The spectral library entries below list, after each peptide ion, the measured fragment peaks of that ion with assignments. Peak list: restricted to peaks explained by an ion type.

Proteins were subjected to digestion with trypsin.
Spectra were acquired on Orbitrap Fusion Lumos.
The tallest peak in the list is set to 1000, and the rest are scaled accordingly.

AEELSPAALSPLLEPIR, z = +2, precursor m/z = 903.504
102.055:18 = Imm-E
169.096:40 = int PA
173.092:92 = a2
175.118:36 = y1
201.087:220 = b2
201.122:34 = int LS
215.138:30 = int EL-CO
240.133:82 = int PAA
243.134:38 = int EL
256.128:35 = int SPA
259.091:42 = int EE
327.166:44 = int SPAA
330.129:184 = b3
353.217:25 = int PAAL
368.227:32 = y3-NH3
385.255:111 = y3
440.251:44 = int PAALS
443.211:22 = b4
453.269:28 = int PLLE
512.232:21 = b5-H2O
514.300:26 = y4
530.245:30 = b5
627.378:32 = y5
837.519:282 = y7
924.550:292 = y8
1037.633:217 = y9
1108.668:126 = y10
1179.709:78 = y11
1276.758:1000 = y12
1363.792:302 = y13
Match confidence: secure

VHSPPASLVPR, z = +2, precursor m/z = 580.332
110.071:102 = Imm-H
175.118:17 = y1
209.139:61 = a2
225.098:111 = int HS
237.134:470 = b2
272.171:32 = y2
306.155:90 = b3-H2O
324.166:231 = b3
530.800:17 = y10^2
642.395:26 = y6
739.447:190 = y7
819.472:18 = y8-NH3
836.497:1000 = y8
905.519:78 = y9-H2O
923.529:724 = y9
1042.578:93 = y10-H2O
Match confidence: secure